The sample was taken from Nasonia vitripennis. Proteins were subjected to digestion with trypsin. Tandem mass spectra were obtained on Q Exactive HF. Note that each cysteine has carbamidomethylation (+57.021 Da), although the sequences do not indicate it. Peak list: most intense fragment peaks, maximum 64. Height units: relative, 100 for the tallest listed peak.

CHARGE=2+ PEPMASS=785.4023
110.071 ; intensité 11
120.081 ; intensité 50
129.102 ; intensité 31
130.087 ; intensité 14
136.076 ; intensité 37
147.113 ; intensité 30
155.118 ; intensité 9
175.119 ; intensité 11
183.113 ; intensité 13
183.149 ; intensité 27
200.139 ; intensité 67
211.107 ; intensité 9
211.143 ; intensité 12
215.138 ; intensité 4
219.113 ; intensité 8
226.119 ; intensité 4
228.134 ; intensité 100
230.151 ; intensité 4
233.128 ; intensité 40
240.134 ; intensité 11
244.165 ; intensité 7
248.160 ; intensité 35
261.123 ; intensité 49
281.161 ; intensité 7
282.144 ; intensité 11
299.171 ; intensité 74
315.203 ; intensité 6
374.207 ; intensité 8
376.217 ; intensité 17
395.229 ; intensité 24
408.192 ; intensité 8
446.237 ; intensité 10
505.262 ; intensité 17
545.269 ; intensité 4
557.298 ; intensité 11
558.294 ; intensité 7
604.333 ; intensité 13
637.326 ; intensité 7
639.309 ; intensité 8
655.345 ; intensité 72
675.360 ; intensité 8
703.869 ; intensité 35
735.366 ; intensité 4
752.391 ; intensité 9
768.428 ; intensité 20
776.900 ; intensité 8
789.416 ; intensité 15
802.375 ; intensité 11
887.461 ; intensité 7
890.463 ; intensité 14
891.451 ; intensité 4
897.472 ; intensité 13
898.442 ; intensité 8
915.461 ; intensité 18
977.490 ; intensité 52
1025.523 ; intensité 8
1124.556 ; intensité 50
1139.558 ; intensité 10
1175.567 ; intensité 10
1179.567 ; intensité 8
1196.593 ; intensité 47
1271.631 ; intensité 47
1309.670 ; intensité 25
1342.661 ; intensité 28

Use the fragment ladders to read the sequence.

With m/z 785.4023 and charge 2+, the precursor has a neutral mass of 1568.790 Da.

The y-ion series, read from the C-terminus, with a start of 19.018 (water plus a proton):
y1 147.113: +128.095 = K
y2 248.160: +101.047 = T
y3 395.229: +147.069 = F
y4 558.294: +163.065 = Y
y5 655.345: +97.051 = P
y6 768.428: +113.083 = L/I
y7 897.472: +129.044 = E
y8 1025.523: +128.051 = Q
y10 1196.593: +171.070 = a gap that fits G + N (order open)
y11 1309.670: +113.077 = L/I
From the last y ion up to MH+: 260.13 = a gap that fits L/I + M(+15.99), or P + Y (order open)

Take a proton (1.007) as the start and read the b series from the N-terminus:
b2 261.123: +260.116 = a gap that fits L/I + M(+15.99), or P + Y (order open)
b3 374.207: +113.084 = L/I
b5 545.269: +171.062 = a gap that fits G + N (order open)
b7 802.375: +257.106 = a gap that fits A + W, or E + Q (order open)
b8 915.461: +113.086 = L/I
b10 1175.567: +260.106 = a gap that fits L/I + M(+15.99), or P + Y (order open)
Whole peptide (MH+, less water) minus the last b ion: 376.22 = residues left unassigned

Sequence with mass gaps: <gap 260.116>L<gap 171.062>QELPYFTK. Read L as L or I.

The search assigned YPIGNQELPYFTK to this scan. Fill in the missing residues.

YP accounts for the 260.116 gap (calc. 260.116).
GN accounts for the 171.062 gap (calc. 171.064).
The peptide's calculated mass is 1568.787 Da.

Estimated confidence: 99%
Fragment annotation: 120.081 = imm. F, 129.102 = y1-H2O, 130.087 = y1-NH3, 136.076 = imm. Y, 147.113 = y1, 183.149 = PI-CO internal, 211.143 = PI internal, 230.151 = y2-H2O, 233.128 = a2, 248.160 = y2, 261.123 = b2, 374.207 = b3, 395.229 = y3, 408.192 = PYF internal, 545.269 = b5, 558.294 = y4, 639.309 = PIGNQE internal, 655.345 = y5, 703.869 = y12^2+, 768.428 = y6, 802.375 = b7, 887.461 = a8, 897.472 = y7, 915.461 = b8, 1025.523 = y8, 1175.567 = b10, 1179.567 = y10-NH3, 1196.593 = y10, 1309.670 = y11
Further peaks fit a co-eluting peptide: NLAFFSTNAVEGTAK (2+, m/z 785.40): 228.134 = b2, 299.171 = b3, 376.217 = y4, 446.237 = b4, 505.262 = y5, 604.333 = y6, 977.490 = y10, 1124.556 = y11, 1271.631 = y12, 1342.661 = y13